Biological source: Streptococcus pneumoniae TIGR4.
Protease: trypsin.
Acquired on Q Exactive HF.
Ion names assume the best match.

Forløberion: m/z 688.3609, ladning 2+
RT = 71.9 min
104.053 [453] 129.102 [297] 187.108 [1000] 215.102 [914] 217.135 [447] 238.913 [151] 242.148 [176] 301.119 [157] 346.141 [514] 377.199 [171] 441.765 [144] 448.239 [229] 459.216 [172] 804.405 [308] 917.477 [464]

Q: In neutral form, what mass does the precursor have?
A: 1374.707 Da, found by subtracting 1.00728 from the m/z and multiplying the difference by 2.

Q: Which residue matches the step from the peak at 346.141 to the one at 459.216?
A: The residue matching the gap of 113.075 is leucine or isoleucine (L/I), residue mass 113.084.

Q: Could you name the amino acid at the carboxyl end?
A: It is lysine (K).

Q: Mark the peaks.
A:
M immonium 104.05
y1-H2O 129.10
a2 187.11
b2 215.10
int(LQ) 242.15
b3 346.14
y3 377.20
y4 448.24
b4 459.22
y7 804.41
y8 917.48

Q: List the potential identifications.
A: DVMLLDLQATEK [99%]

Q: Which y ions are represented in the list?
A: y3, y4, y7 and y8.

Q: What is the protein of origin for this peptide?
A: PTS system, fructose specific IIABC components (SP_0877, A0A0H2UPH7), residues 10 to 21.

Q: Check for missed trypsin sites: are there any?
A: No.

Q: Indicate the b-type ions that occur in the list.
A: b2, b3 and b4.